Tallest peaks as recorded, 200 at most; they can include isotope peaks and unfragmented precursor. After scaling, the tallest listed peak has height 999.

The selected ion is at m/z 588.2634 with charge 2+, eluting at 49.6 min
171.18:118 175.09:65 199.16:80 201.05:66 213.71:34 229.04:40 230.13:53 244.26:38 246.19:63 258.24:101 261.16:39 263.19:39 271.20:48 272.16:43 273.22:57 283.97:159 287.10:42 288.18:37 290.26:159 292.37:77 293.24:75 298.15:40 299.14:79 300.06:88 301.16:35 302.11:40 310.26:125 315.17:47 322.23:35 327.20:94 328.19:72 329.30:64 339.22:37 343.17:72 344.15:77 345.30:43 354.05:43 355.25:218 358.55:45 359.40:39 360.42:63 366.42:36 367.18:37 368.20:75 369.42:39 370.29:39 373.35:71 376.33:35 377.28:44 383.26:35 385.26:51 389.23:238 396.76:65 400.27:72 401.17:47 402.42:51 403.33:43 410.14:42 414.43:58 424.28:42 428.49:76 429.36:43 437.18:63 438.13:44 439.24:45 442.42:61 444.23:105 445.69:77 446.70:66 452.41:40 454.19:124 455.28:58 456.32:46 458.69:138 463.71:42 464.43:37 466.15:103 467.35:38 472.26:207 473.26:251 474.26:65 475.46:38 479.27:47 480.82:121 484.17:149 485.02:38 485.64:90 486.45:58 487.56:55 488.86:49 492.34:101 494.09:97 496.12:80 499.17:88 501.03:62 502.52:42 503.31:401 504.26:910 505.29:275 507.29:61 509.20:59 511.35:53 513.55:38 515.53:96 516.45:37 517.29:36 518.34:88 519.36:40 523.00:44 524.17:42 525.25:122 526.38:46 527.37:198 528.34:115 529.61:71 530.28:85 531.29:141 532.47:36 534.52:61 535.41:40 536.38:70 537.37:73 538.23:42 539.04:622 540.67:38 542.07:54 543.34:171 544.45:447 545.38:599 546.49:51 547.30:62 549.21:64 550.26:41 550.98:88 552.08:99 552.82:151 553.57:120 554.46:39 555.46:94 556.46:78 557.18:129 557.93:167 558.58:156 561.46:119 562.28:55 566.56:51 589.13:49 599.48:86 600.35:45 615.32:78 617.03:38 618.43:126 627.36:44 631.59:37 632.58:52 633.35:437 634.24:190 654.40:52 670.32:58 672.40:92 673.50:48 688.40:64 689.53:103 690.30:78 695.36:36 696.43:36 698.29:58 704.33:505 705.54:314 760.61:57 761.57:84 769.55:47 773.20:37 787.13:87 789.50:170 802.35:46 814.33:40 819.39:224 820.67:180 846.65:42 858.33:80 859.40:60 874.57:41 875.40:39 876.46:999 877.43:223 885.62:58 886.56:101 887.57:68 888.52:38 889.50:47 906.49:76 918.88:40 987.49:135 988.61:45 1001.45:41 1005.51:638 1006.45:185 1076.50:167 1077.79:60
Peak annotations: y1 (175.09) | y2 (290.26) | y3 (389.23) | y4 (504.26) | y5 (633.35) | y6 (704.33) | y7 (819.39) | y8 (876.46) | y9 (1005.51) | y9(2+) (503.31) | y10 (1076.50) | y10(2+) (539.04) | b2 (171.18) | b3 (300.06) | b5 (472.26) | b6 (543.34) | b7 (672.40) | b9 (886.56) | b10 (1001.45) | y5-18 (615.32) | y9-18 (987.49) | b4-18 (339.22) | b5-18 (454.19) | b6-18 (525.25) | y4 13C (505.29) | b6-18 13C (526.38) | y5 13C (634.24) | b7 13C (673.50) | y8 13C (877.43) | b9 13C (887.57) | y9-18 13C (988.61) | y9 13C (1006.45)
Suggested sequence: VAEGDAEDVDR
Estimated probability: 0.99
Modifications: none
Monoisotopic mass: 1174.5102 Da
Precursor mass error: +1.7 ppm
Matched intensity: 38%
Bond coverage: 10 of 10
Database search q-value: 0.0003
Measured neutral mass: 1174.512 Da

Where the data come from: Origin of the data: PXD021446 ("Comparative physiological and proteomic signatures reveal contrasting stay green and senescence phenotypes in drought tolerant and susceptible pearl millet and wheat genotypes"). Organisms in this study: Triticum aestivum and [Pennisetum] glaucum subsp. monodii. The sample: extract: total protein, SDS-PAGE pre-fractionated, in-gel tryptic digest. Proteins were proteolysed with trypsin. The instrument in this experiment was LTQ Orbitrap Elite; ions were fragmented by CID. Low-resolution MS/MS; allow 0.5 m/z on fragment masses.